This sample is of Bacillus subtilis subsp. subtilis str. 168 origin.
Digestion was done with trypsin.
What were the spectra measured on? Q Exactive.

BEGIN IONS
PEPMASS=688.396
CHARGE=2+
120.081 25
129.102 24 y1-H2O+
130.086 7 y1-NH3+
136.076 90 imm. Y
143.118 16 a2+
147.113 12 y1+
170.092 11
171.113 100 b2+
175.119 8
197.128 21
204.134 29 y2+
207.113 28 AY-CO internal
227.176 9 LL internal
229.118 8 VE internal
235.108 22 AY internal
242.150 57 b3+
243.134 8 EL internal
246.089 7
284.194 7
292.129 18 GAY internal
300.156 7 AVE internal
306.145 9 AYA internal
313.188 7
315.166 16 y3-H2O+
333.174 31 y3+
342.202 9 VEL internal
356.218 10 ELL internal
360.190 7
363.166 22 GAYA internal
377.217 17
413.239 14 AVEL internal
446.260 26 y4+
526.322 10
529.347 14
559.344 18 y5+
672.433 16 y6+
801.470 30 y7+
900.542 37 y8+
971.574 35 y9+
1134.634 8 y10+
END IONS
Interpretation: LGAYAVELLLEGK
Probability: 0.99
Mods: none | Chemical formula: C64H106N14O19 | Monoisotopic mass: 1374.7759 Da | Share of listed intensity explained: 84% | From protein: ATP-dependent 6-phosphofructokinase (pfkA, O34529) | Taxon: Bacillus subtilis | Precursor neutral mass: 1374.777 Da